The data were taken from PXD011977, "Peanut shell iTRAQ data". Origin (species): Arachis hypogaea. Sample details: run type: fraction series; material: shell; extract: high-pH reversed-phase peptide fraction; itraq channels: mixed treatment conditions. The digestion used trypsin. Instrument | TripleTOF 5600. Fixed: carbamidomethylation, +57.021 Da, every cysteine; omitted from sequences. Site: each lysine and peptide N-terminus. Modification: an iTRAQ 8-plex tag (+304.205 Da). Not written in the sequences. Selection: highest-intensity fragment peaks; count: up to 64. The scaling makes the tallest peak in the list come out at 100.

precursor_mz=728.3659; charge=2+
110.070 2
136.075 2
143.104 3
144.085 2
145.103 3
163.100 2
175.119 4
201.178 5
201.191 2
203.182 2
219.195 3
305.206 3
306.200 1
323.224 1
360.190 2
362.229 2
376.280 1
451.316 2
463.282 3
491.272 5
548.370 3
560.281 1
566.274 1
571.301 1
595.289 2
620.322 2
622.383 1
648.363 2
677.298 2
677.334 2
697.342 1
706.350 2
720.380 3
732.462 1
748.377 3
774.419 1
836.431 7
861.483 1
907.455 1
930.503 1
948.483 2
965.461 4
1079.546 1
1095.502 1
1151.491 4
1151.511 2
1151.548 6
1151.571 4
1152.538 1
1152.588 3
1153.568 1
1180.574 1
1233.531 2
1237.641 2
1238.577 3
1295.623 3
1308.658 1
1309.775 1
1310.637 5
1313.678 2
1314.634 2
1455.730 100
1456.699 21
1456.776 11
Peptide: GEEGALSMTTR (0.90)
PTMs: only the fixed ones | Mass error: -11.6 ppm | Explained intensity: 53% | Bonds covered: 10 of 10 | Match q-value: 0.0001
Peak identities: precursor 1455.730, y8 836.431, b2 491.272, y1 175.119, y9 965.461, b5 748.377, a9 1152.588, a5 720.380, a2 463.282, b7 948.483, b4 677.334, b3 620.322, y3-NH3 360.190, b1 362.229, y5 595.289, b9 1180.574, b8 1079.546